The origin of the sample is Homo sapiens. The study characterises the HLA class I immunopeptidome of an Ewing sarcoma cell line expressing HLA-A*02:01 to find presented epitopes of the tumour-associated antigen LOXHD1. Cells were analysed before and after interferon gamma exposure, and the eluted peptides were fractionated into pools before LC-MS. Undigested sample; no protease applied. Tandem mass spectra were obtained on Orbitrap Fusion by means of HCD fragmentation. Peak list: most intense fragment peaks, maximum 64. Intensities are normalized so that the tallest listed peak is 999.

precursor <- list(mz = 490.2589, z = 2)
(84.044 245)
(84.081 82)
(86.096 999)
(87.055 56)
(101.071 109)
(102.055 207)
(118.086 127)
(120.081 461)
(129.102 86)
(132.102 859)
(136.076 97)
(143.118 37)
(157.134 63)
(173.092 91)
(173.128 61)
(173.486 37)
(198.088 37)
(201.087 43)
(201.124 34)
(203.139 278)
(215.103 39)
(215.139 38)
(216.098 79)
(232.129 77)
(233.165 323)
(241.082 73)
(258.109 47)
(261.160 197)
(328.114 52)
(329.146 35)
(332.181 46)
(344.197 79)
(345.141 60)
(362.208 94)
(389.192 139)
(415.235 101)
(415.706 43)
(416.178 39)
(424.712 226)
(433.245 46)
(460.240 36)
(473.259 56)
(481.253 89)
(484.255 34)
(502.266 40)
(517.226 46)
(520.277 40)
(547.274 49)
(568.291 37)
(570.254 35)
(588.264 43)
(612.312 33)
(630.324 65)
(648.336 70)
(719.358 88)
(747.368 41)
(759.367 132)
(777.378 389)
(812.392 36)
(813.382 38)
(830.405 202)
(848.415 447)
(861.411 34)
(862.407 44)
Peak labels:
* 132.10 = y1 +L
* 203.14 = y2 +A
* 332.18 = y3 +E
* 460.24 = y4 +Q
* 547.27 = y5 +S
* 719.36 = y7 +TA
* 261.16 = b2 +FL
* 362.21 = b3 +T
* 433.25 = b4 +A
* 520.28 = b5 +S
* 648.34 = b6 +Q
* 777.38 = b7 +E
* 848.42 = b8 +A
* 344.20 = b3-H2O
* 415.24 = b4-H2O
* 502.27 = b5-H2O
* 630.32 = b6-H2O
* 759.37 = b7-H2O
* 830.41 = b8-H2O
* 233.17 = a2
* 481.25 = p-H2O^2
* 173.09 = int(TA)
* 198.09 = int(SQ-H2O)
* 201.09 = int(EA)
* 215.14 = int(LT)
* 216.10 = int(SQ)
* 258.11 = int(QE)
* 329.15 = int(QEA)
* 345.14 = int(SQE)
* 416.18 = int(ASQE)
* 84.04 = Imm-E-H2O
* 86.10 = Imm-L/I
* 101.07 = Imm-Q
* 102.06 = Imm-E
* 120.08 = Imm-F
Shortlist:
#1 FLTASQEAL	99%
Modified residues: none; Formula: C44H70N10O15; Theoretical neutral mass: 978.5022 Da; Mass error: +1.1 ppm; Explained intensity: 77%; Bonds covered: 7 of 8; Neutral mass: 978.503 Da; Residues whose order the peaks leave open: F1-L2